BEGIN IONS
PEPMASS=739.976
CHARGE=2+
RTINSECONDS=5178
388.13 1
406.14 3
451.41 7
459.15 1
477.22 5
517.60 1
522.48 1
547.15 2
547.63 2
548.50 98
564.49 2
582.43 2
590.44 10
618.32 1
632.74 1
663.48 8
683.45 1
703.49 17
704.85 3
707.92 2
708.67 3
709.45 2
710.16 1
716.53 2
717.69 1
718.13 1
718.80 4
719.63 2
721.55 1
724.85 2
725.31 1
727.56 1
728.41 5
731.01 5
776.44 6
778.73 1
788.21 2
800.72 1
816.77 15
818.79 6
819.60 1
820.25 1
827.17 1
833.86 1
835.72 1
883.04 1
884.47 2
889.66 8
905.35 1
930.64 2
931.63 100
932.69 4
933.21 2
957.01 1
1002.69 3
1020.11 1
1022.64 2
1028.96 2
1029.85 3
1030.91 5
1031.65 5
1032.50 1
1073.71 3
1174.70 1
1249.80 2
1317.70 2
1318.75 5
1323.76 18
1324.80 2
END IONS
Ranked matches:
#1 (tmtpro)-TALLIDPK(tmtpro) - firm
Chemical formula: C56[13C]14H121N11[15N]4O18 | Monoisotopic mass: 1477.9365 Da | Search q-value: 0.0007 | Measured neutral mass: 1477.937 Da | Peptide ends: one end was not made by the enzyme | Residues whose order the peaks leave open: none
Ion assignments: 451.41 y1 | 477.22 b2 | 548.50 y2 | 590.44 b3 | 663.48 y3 | 703.49 b4 | 731.01 parent-H2O²⁺ | 776.44 y4 | 816.77 b5 | 889.66 y5 | 931.63 b6 | 932.69 b6 iso1 | 1002.69 y6 | 1073.71 y7

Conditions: This one is from Mus musculus. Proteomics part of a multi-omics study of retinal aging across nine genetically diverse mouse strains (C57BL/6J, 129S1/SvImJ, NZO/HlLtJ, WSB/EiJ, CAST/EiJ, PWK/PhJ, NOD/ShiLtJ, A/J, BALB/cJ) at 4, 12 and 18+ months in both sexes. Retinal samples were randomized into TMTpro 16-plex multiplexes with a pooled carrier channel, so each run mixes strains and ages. Conditions of this sample: material: retina; mixed conditions: nine mouse strains at 4, 12 and 18 months, both sexes, plus pooled carrier channel. Proteolytic enzyme: trypsin. Instrument = Orbitrap Eclipse; fragmentation = CID. Fragment masses are of low resolution, good to about 0.5 m/z.